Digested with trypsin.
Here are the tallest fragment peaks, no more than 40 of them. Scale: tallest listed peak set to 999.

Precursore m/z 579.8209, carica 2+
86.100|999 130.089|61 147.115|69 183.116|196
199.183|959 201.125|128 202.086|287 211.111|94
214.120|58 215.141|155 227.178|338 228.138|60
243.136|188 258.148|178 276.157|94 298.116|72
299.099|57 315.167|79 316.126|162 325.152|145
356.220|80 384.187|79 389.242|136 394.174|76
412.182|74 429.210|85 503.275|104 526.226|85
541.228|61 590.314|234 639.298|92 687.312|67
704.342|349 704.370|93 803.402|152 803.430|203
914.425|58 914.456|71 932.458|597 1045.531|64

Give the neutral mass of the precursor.
The expression (m/z − 1.00728) × 2 evaluates to 1157.627 Da.

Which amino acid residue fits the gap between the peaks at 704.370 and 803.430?
The residue matching the gap of 99.060 is valine (V), residue mass 99.068.

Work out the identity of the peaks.
147.12 = y1 +K | 276.16 = y2 +E | 389.24 = y3 +L | 503.28 = y4 +N | 590.31 = y5 +S | 704.37 = y6 +N | 803.43 = y7 +V | 932.46 = y8 +E | 227.18 = b2 +LL | 356.22 = b3 +E | 130.09 = y1-17 | 258.15 = y2-18 | 914.46 = y8-18 | 199.18 = a2 | 214.12 = int. VN | 215.14 = int. LE-28 | 228.14 = int. NL | 243.14 = int. LE | 298.12 = int. NSN-18 | 315.17 = int. SNL | 316.13 = int. NSN | 429.21 = int. NSNL

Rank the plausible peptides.
LLEVNSNLEK (prob. 99%)

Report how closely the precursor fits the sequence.
The m/z should be 579.8219 in theory, so the error is -1.7 ppm.